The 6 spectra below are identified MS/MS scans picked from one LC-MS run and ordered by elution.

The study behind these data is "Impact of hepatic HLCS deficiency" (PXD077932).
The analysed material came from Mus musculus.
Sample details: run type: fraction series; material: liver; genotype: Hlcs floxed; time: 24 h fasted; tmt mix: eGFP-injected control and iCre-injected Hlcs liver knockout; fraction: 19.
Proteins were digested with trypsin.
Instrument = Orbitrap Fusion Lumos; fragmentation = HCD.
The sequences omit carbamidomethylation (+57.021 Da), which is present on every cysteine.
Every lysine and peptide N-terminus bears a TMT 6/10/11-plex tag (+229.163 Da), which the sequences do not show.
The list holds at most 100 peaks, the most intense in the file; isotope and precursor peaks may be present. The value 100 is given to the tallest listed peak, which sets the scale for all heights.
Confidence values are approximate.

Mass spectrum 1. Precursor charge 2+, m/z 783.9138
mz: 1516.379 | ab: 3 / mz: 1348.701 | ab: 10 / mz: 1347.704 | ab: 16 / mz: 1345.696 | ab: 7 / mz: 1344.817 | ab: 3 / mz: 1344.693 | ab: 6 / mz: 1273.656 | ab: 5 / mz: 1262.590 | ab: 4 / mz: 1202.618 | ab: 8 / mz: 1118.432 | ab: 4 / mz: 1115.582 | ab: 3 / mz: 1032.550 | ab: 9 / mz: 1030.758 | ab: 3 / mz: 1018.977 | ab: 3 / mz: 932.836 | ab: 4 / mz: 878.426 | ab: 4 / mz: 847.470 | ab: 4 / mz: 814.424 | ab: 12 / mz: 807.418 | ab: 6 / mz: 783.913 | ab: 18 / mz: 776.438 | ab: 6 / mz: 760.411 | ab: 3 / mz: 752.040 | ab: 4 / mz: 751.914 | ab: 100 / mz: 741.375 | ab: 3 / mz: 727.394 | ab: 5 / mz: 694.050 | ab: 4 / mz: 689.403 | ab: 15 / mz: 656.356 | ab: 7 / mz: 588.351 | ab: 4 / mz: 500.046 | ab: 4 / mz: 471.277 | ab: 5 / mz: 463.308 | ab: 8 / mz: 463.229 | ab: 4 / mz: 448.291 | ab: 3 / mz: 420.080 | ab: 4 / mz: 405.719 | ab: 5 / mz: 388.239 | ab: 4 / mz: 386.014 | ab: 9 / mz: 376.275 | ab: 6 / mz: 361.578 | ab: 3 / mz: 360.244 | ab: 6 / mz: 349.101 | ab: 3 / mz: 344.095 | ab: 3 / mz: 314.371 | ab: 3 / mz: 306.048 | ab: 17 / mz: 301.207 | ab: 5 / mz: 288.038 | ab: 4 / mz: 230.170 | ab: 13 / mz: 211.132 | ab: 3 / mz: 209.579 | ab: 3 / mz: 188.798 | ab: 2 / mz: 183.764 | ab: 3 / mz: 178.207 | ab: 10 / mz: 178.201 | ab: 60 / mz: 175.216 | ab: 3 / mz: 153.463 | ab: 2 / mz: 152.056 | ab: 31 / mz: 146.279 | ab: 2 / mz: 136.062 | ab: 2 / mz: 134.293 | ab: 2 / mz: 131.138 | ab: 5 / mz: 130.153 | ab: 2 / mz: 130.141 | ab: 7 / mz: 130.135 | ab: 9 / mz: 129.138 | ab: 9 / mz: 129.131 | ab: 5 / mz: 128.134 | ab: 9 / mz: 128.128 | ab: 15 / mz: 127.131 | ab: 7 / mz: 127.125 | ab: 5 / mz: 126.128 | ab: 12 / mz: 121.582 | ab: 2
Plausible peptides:
1) ASM(ox)GQASPESK - 90%
Assigned peaks: 376.275 -> y1 | 463.308 -> y2 | 689.403 -> y4 | 776.438 -> y5 | 847.470 -> y6 | 1032.550 -> y8 | 301.207 -> b1 | 388.239 -> b2 | 878.426 -> b7 | 1202.618 -> y10-64 | 471.277 -> b3-64 | 656.356 -> b5-64 | 727.394 -> b6-64 | 814.424 -> b7-64 | 360.244 -> a2 | 751.914 -> precursor-64^2+ | 783.913 -> precursor^2+ | 230.170 -> intact tag | 126.128 -> reporter | 127.125 -> reporter | 127.131 -> reporter | 128.128 -> reporter | 128.134 -> reporter | 129.131 -> reporter | 129.138 -> reporter | 130.135 -> reporter | 130.141 -> reporter | 131.138 -> reporter

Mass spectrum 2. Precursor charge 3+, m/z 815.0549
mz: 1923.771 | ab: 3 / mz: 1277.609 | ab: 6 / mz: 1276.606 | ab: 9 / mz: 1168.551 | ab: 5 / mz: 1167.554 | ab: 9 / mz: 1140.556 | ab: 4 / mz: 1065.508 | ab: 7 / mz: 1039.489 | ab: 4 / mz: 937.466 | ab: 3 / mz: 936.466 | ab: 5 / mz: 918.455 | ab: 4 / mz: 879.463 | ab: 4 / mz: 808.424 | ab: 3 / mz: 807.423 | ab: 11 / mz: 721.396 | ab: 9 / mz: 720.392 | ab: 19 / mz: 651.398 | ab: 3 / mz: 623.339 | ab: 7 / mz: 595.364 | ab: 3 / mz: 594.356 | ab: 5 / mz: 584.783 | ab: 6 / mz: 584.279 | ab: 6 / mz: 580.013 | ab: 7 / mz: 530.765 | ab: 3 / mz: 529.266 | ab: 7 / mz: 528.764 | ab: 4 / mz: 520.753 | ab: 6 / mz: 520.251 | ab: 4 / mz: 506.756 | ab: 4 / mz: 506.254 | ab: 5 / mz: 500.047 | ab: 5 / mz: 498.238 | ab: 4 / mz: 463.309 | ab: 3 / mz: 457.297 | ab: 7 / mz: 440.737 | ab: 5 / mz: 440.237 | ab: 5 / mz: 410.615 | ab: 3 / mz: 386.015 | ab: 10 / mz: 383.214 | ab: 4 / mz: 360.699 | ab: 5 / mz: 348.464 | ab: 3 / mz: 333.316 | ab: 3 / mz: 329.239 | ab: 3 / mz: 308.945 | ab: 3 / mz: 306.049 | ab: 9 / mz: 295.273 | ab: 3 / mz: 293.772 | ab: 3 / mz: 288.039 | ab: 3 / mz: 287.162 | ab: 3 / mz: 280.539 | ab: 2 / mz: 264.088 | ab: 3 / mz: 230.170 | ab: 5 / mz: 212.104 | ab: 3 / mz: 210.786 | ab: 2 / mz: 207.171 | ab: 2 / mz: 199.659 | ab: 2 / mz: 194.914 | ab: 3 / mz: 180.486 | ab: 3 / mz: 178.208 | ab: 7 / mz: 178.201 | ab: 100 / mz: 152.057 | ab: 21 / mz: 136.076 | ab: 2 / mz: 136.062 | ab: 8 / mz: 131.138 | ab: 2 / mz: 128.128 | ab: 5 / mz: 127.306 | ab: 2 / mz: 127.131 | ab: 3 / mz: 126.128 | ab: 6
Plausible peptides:
1) VQHNGNCQPNEESPCSK - 99%
Assigned peaks: 463.309 -> y2 | 623.339 -> y3 | 720.392 -> y4 | 360.699 -> y4^2+ | 807.423 -> y5 | 936.466 -> y6 | 1065.508 -> y7 | 1276.606 -> y9 | 329.239 -> b1 | 457.297 -> b2 | 594.356 -> b3 | 383.214 -> b5^2+ | 879.463 -> b6 | 440.237 -> b6^2+ | 1039.489 -> b7 | 520.251 -> b7^2+ | 1167.554 -> b8 | 584.279 -> b8^2+ | 918.455 -> y6-18 | 230.170 -> intact tag | 126.128 -> reporter | 127.131 -> reporter | 128.128 -> reporter | 131.138 -> reporter | 440.737 -> b6^2+ iso1 | 584.783 -> b8^2+ iso1 | 595.364 -> b3 iso1 | 721.396 -> y4 iso1 | 808.424 -> y5 iso1 | 937.466 -> y6 iso1 | 1168.551 -> b8 iso1 | 1277.609 -> y9 iso1

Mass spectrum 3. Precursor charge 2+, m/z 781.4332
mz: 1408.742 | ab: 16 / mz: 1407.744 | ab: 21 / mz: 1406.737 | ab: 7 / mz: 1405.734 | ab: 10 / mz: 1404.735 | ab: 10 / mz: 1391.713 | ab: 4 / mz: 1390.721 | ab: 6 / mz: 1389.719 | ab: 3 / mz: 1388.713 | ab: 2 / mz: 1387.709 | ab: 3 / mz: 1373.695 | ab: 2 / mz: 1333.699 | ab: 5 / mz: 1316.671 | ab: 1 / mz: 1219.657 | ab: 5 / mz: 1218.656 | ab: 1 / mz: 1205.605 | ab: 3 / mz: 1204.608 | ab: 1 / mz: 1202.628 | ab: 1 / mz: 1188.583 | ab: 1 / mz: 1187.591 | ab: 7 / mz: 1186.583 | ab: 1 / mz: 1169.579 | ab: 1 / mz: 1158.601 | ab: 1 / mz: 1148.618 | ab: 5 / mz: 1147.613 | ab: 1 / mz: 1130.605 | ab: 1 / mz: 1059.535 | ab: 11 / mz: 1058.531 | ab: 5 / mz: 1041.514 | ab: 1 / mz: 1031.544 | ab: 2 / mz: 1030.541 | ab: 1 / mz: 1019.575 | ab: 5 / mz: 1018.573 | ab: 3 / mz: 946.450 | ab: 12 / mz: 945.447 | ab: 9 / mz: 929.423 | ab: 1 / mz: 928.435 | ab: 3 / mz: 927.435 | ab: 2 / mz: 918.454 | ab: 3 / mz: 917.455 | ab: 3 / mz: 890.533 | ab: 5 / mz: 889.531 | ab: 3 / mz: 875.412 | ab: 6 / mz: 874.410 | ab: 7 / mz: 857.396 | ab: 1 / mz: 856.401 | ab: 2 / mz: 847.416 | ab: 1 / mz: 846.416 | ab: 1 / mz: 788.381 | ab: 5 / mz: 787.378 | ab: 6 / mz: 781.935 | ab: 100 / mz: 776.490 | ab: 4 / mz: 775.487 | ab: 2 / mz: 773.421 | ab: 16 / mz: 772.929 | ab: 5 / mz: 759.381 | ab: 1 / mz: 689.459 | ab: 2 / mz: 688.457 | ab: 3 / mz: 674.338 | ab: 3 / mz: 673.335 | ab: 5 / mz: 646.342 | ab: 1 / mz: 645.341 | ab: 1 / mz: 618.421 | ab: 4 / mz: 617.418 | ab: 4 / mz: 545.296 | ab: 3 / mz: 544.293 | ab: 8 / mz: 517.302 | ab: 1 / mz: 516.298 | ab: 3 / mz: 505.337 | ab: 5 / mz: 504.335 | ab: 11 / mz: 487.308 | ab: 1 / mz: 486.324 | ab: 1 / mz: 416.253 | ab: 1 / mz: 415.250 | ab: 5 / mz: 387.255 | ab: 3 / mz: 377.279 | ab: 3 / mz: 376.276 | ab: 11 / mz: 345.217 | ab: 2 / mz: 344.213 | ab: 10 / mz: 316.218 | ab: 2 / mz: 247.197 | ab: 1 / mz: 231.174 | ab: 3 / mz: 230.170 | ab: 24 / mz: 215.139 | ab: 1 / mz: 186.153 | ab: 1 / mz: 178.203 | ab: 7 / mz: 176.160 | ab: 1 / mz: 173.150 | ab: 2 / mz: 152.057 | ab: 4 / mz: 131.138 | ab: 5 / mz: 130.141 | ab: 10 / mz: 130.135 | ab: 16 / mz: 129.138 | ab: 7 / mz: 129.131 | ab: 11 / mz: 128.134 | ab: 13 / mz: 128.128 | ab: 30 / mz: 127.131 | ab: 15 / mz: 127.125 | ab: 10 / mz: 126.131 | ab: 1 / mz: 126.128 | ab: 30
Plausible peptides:
1) NAEENSAIQK - 99%
Assigned peaks: 376.276 -> y1 | 504.335 -> y2 | 617.418 -> y3 | 688.457 -> y4 | 775.487 -> y5 | 889.531 -> y6 | 1018.573 -> y7 | 1147.613 -> y8 | 1218.656 -> y9 | 344.213 -> b1 | 415.250 -> b2 | 544.293 -> b3 | 673.335 -> b4 | 787.378 -> b5 | 874.410 -> b6 | 945.447 -> b7 | 1058.531 -> b8 | 1186.583 -> b9 | 486.324 -> y2-18 | 487.308 -> y2-17 | 856.401 -> b6-18 | 927.435 -> b7-18 | 1041.514 -> b8-17 | 316.218 -> a1 | 387.255 -> a2 | 516.298 -> a3 | 645.341 -> a4 | 759.381 -> a5 | 846.416 -> a6 | 917.455 -> a7 | 1030.541 -> a8 | 1158.601 -> a9 | 230.170 -> intact tag | 126.128 -> reporter | 126.131 -> reporter | 127.125 -> reporter | 127.131 -> reporter | 128.128 -> reporter | 128.134 -> reporter | 129.131 -> reporter | 129.138 -> reporter | 130.135 -> reporter | 130.141 -> reporter | 131.138 -> reporter | 231.174 -> intact tag iso1 | 345.217 -> b1 iso1 | 377.279 -> y1 iso1 | 416.253 -> b2 iso1 | 505.337 -> y2 iso1 | 517.302 -> a3 iso1 | 545.296 -> b3 iso1 | 646.342 -> a4 iso1 | 674.338 -> b4 iso1 | 689.459 -> y4 iso1 | 788.381 -> b5 iso1 | 875.412 -> b6 iso1 | 918.454 -> a7 iso1

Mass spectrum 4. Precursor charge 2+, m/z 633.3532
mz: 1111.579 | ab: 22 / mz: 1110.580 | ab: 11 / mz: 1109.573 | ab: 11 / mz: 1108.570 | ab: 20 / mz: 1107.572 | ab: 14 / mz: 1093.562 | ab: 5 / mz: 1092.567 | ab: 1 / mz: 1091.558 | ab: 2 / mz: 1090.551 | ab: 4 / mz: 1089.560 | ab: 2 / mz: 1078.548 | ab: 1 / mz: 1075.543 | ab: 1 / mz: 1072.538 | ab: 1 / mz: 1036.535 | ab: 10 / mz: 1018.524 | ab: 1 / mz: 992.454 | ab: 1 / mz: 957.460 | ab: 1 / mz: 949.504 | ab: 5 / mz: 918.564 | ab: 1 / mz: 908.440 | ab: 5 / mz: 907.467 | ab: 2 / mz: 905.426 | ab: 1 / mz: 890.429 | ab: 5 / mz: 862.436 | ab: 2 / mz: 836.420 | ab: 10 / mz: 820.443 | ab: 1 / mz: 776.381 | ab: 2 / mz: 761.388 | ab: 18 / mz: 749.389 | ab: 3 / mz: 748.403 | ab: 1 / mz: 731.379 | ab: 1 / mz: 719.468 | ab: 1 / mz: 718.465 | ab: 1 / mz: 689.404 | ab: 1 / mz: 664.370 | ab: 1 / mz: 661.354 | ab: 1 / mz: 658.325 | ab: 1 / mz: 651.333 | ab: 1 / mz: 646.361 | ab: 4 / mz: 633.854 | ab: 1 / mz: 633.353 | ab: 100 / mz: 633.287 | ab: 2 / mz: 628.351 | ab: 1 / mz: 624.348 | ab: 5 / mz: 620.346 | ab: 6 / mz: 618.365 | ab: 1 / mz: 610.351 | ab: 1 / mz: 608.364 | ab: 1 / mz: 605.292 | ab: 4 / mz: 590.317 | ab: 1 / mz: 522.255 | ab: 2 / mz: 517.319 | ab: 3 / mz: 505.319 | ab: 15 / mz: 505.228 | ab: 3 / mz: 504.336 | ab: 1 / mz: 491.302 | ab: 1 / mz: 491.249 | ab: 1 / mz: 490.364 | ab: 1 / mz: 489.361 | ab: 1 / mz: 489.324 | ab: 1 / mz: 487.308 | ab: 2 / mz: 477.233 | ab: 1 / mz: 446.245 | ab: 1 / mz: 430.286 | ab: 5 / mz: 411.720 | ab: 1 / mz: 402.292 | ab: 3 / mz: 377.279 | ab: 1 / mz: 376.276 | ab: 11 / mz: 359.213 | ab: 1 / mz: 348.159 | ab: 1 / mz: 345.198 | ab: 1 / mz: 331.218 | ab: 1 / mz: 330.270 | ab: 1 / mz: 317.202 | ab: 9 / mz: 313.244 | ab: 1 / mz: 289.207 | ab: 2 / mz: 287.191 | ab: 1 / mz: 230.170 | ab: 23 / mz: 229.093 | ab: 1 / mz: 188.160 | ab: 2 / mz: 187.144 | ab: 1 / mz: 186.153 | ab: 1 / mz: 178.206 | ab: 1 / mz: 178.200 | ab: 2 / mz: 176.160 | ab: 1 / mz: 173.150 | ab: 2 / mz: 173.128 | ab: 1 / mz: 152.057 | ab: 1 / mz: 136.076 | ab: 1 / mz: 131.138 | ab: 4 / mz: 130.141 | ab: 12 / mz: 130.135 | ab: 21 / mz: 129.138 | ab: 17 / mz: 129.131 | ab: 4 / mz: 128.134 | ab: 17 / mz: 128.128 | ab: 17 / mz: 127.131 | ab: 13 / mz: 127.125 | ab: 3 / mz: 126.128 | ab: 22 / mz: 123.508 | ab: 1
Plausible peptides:
1) SLSEDEK - 99%
Assigned peaks: 376.276 -> y1 | 505.319 -> y2 | 620.346 -> y3 | 749.389 -> y4 | 836.420 -> y5 | 949.504 -> y6 | 317.202 -> b1 | 430.286 -> b2 | 517.319 -> b3 | 646.361 -> b4 | 761.388 -> b5 | 890.429 -> b6 | 487.308 -> y2-18 | 731.379 -> y4-18 | 628.351 -> b4-18 | 289.207 -> a1 | 402.292 -> a2 | 489.324 -> a3 | 618.365 -> a4 | 862.436 -> a6 | 624.348 -> precursor-18^2+ | 633.353 -> precursor^2+ | 230.170 -> intact tag | 126.128 -> reporter | 127.125 -> reporter | 127.131 -> reporter | 128.128 -> reporter | 128.134 -> reporter | 129.131 -> reporter | 129.138 -> reporter | 130.135 -> reporter | 130.141 -> reporter | 131.138 -> reporter | 377.279 -> y1 iso1 | 633.854 -> precursor^2+ iso1

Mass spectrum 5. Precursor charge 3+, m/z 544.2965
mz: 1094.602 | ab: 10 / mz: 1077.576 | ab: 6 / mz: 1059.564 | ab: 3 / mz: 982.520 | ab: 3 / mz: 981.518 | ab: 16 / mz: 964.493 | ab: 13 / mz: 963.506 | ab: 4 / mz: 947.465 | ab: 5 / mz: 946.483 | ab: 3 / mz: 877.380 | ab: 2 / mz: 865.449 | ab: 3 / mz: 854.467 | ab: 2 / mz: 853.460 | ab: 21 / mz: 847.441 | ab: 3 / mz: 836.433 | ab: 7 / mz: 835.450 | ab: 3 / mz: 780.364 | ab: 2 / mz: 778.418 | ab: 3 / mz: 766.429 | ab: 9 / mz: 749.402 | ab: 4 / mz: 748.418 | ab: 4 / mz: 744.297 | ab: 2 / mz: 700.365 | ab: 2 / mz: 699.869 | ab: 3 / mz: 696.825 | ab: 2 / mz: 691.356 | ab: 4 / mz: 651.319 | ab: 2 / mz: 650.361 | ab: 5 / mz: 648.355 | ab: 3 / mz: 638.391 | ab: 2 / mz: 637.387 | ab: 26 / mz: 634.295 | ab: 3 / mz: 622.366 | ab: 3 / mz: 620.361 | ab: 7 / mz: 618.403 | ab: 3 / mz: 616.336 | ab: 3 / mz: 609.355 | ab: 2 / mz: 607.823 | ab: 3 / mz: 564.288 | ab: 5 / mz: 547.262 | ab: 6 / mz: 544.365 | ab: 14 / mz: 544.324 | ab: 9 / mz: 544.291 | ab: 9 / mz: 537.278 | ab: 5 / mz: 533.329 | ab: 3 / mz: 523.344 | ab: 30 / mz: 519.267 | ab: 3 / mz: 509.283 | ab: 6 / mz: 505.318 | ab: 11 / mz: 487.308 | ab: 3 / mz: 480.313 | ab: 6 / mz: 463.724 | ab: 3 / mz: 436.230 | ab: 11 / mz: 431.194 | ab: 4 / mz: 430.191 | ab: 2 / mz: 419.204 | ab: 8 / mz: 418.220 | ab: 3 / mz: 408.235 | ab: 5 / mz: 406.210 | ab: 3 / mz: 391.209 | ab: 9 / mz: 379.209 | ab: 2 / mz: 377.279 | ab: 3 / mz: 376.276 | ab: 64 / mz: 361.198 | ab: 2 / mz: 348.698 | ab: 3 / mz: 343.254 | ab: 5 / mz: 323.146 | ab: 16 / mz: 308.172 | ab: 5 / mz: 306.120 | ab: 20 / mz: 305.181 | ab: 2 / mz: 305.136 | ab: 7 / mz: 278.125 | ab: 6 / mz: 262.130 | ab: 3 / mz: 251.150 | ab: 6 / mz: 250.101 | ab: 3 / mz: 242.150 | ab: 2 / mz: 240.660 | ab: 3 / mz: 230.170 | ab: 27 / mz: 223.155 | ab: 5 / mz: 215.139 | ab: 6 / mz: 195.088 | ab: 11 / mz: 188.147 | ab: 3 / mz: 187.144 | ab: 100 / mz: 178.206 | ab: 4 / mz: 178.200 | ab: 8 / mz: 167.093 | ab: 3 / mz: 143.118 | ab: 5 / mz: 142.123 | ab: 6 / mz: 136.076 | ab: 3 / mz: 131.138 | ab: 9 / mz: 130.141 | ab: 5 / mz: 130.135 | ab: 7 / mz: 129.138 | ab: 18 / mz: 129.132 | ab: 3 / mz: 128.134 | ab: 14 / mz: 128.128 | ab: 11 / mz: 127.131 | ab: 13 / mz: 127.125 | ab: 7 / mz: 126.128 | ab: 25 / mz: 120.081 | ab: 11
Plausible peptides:
1) LHESDDSLEK - 99%
Assigned peaks: 376.276 -> y1 | 505.318 -> y2 | 618.403 -> y3 | 343.254 -> b1 | 480.313 -> b2 | 240.660 -> b2^2+ | 609.355 -> b3 | 305.181 -> b3^2+ | 348.698 -> b4^2+ | 406.210 -> b5^2+ | 463.724 -> b6^2+ | 487.308 -> y2-18 | 544.291 -> precursor^3+ | 230.170 -> intact tag | 126.128 -> reporter | 127.125 -> reporter | 127.131 -> reporter | 128.128 -> reporter | 128.134 -> reporter | 129.132 -> reporter | 129.138 -> reporter | 130.135 -> reporter | 130.141 -> reporter | 131.138 -> reporter | 377.279 -> y1 iso1

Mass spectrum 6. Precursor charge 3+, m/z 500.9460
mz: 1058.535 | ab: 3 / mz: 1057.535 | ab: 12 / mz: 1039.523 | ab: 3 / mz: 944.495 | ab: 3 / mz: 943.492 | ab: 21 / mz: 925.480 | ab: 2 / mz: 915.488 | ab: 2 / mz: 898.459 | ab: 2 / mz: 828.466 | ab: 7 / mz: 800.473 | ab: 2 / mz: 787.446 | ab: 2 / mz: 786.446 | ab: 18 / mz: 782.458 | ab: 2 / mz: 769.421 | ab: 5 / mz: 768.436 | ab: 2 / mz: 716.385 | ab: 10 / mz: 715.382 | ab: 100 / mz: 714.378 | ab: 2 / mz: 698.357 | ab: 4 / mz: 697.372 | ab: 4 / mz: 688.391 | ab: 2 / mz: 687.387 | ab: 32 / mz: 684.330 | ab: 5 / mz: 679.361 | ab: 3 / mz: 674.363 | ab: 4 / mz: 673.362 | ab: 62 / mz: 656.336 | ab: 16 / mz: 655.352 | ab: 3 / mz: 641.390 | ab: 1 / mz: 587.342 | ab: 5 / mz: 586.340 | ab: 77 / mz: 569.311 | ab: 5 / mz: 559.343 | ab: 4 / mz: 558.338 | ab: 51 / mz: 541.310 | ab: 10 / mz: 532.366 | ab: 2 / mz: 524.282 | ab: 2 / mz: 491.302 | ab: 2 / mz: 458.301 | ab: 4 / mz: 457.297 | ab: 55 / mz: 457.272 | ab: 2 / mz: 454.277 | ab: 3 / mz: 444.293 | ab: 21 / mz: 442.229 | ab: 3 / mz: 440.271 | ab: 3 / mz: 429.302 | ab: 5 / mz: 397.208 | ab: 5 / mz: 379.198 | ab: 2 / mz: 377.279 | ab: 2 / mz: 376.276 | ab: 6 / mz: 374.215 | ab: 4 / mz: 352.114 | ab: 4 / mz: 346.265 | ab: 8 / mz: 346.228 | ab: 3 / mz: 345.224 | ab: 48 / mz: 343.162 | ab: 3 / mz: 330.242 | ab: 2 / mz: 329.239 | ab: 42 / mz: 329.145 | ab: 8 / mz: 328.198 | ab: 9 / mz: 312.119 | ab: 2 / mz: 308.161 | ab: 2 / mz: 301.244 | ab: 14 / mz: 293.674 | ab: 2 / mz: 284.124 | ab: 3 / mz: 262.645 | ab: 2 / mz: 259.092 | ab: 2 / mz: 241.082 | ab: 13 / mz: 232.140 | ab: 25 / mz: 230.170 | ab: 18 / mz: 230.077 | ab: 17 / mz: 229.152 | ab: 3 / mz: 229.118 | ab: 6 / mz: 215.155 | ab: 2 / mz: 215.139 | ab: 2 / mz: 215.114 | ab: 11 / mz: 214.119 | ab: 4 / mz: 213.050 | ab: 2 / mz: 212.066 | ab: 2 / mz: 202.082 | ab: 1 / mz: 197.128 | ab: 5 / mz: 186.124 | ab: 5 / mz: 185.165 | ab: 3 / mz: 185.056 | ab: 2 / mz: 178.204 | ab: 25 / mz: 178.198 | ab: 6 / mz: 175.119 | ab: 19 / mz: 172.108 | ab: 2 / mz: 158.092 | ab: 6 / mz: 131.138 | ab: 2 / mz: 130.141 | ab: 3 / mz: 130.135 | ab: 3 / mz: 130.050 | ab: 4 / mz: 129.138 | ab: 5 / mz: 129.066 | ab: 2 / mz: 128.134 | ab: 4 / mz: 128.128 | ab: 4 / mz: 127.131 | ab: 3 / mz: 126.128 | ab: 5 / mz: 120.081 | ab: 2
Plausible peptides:
1) VQEEIDNVIGR - 99%
Assigned peaks: 175.119 -> y1 | 232.140 -> y2 | 345.224 -> y3 | 444.293 -> y4 | 558.338 -> y5 | 673.362 -> y6 | 786.446 -> y7 | 915.488 -> y8 | 329.239 -> b1 | 457.297 -> b2 | 586.340 -> b3 | 715.382 -> b4 | 828.466 -> b5 | 943.492 -> b6 | 1057.535 -> b7 | 158.092 -> y1-17 | 215.114 -> y2-17 | 328.198 -> y3-17 | 541.310 -> y5-17 | 655.352 -> y6-18 | 656.336 -> y6-17 | 768.436 -> y7-18 | 769.421 -> y7-17 | 898.459 -> y8-17 | 440.271 -> b2-17 | 569.311 -> b3-17 | 697.372 -> b4-18 | 698.357 -> b4-17 | 925.480 -> b6-18 | 1039.523 -> b7-18 | 301.244 -> a1 | 429.302 -> a2 | 687.387 -> a4 | 800.473 -> a5 | 186.124 -> int. NV-28 | 202.082 -> int. DN-28 | 214.119 -> int. NV | 229.118 -> int. ID | 230.077 -> int. DN | 241.082 -> int. EE-18 | 259.092 -> int. EE | 329.145 -> int. DNV | 343.162 -> int. IDN | 442.229 -> int. IDNV | 230.170 -> intact tag | 126.128 -> reporter | 127.131 -> reporter | 128.128 -> reporter | 128.134 -> reporter | 129.138 -> reporter | 130.135 -> reporter | 130.141 -> reporter | 131.138 -> reporter | 330.242 -> b1 iso1 | 346.228 -> y3 iso1 | 458.301 -> b2 iso1 | 559.343 -> y5 iso1 | 587.342 -> b3 iso1 | 674.363 -> y6 iso1 | 688.391 -> a4 iso1 | 716.385 -> b4 iso1 | 787.446 -> y7 iso1 | 944.495 -> b6 iso1 | 1058.535 -> b7 iso1